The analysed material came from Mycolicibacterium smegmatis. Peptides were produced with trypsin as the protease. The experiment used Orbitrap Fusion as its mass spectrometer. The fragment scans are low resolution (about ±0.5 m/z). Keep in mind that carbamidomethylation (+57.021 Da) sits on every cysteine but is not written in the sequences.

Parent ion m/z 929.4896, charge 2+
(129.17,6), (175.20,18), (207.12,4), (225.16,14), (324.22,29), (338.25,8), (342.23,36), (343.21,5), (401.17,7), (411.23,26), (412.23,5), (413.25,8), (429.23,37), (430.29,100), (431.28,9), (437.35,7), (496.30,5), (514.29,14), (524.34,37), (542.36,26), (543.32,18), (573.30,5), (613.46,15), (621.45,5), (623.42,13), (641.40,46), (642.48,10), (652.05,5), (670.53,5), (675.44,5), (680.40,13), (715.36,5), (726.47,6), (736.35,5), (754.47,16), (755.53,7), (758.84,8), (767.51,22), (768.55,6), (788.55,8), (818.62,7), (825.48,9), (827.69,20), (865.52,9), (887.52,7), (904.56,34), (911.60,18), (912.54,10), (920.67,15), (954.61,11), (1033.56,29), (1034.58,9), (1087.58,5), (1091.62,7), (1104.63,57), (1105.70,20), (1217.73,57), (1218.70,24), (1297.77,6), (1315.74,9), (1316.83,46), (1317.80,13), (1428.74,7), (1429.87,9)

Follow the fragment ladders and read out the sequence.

The 2+ precursor at m/z 929.4896 corresponds to a neutral mass of 1856.965 Da.

y series, read from the C-terminus, starting from water plus a proton (19.018):
y1 175.20: +156.18 = R
y ion 430.29: +255.09 = a gap consistent with R + V
y ion 680.40: +250.11 = a gap consistent with H + L/I, or S + Y
y ion 767.51: +87.11 = S
y ion 904.56: +137.05 = H
y ion 1033.56: +129.00 = E
y ion 1104.63: +71.07 = A
y ion 1217.73: +113.10 = L/I
y ion 1316.83: +99.10 = V
y ion 1429.87: +113.04 = L/I
Step from the last y ion to MH+: 428.10 = an unread stretch

Stepping through the b ions from the N-terminus, beginning from a proton (1.007):
b ion 342.23: +341.22 = an unread stretch
b ion 429.23: +87.00 = S
b ion 542.36: +113.13 = L/I
b ion 641.40: +99.04 = V
b ion 754.47: +113.07 = L/I
b ion 825.48: +71.01 = A
b ion 954.61: +129.13 = E
b ion 1091.62: +137.01 = H
b ion 1315.74: +224.12 = a gap consistent with H + S
b ion 1428.74: +113.00 = L/I

b 1315.74 plus y 680.40 differs from the neutral mass plus two protons by 137.16 = H

Putting the steps together: [341.22 Da]SLVLAEHSHL[255.09 Da]R. This is not a full sequence. Any L could be I.

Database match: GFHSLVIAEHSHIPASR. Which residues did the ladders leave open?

- GFH: calculated 341.149, observed 341.22
- PAS: calculated 255.122, observed 255.09
Total: 1856.965 Da calculated, 1856.965 Da from the precursor.

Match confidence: very strong, 99%
Annotated peaks: 175.20: y1 | 430.29: y4 | 680.40: y6 | 767.51: y7 | 904.56: y8 | 1033.56: y9 | 1104.63: y10 | 1217.73: y11 | 1316.83: y12 | 1429.87: y13 | 758.84: y14(2+) | 827.69: y15(2+) | 342.23: b3 | 429.23: b4 | 542.36: b5 | 641.40: b6 | 754.47: b7 | 825.48: b8 | 954.61: b9 | 1091.62: b10 | 1315.74: b12 | 1428.74: b13 | 413.25: y4-NH3 | 887.52: y8-NH3 | 1087.58: y10-NH3 | 818.62: y15-H2O(2+) | 324.22: b3-H2O | 411.23: b4-H2O | 524.34: b5-H2O | 623.42: b6-H2O | 736.35: b7-H2O | 1297.77: b12-H2O | 401.17: a4 | 514.29: a5 | 613.46: a6 | 726.47: a7 | 920.67: p-H2O(2+) | 431.28: y4 M+1 | 642.48: b6 M+1 | 755.53: b7 M+1 | 768.55: y7 M+1 | 1034.58: y9 M+1 | 1105.70: y10 M+1 | 1218.70: y11 M+1 | 1317.80: y12 M+1